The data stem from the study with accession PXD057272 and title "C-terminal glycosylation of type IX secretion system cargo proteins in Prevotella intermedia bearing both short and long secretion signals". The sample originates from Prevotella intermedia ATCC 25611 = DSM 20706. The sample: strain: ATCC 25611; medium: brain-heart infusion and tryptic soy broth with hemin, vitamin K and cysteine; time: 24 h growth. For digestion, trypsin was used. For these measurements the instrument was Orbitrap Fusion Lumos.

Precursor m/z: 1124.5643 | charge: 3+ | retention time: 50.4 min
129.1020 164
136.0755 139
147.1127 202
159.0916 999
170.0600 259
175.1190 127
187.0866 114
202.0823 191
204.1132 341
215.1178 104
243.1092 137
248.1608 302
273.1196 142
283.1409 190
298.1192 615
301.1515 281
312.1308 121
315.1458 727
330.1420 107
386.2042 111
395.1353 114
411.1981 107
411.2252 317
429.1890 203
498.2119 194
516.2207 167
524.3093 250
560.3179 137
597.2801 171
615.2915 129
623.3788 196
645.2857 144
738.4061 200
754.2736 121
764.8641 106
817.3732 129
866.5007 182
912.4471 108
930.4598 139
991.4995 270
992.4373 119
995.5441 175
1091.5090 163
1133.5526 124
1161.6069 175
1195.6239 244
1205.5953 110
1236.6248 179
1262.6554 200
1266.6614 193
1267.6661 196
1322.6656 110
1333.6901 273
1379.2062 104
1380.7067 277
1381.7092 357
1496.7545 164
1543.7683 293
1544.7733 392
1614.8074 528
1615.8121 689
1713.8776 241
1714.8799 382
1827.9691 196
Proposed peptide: WQNSVLTAGSEVSN(+0.98)ALVAYNAAEEKDVLYTK [favoured, 80%]; alternatively none of these [outside chance, 20%]
Neutral mass: 3370.671 Da
Peaks accounted for:
- 129.1020: y1-H2O
- 136.0755: imm Y
- 147.1127: y1
- 159.0916: imm W
- 202.0823: internal NS
- 243.1092: internal QN
- 248.1608: y2
- 283.1409: internal NSV-H2O
- 298.1192: b2-NH3
- 301.1515: internal NSV
- 312.1308: internal QNS-H2O
- 315.1458: b2
- 330.1420: internal QNS
- 411.2252: y3
- 429.1890: b3
- 498.2119: b4-H2O
- 516.2207: b4
- 524.3093: y4
- 597.2801: b5-H2O
- 615.2915: b5
- 623.3788: y5
- 738.4061: y6
- 866.5007: y7
- 995.5441: y8
- 1195.6239: y10
- 1236.6248: y23(2+)
- 1266.6614: y11
- 1267.6661: y11 13C
- 1322.6656: y25(2+)
- 1379.2062: y26(2+)
- 1380.7067: y12
- 1381.7092: y12 13C
- 1543.7683: y13
- 1544.7733: y13 13C
- 1614.8074: y14
- 1615.8121: y14 13C
- 1713.8776: y15
- 1714.8799: y15 13C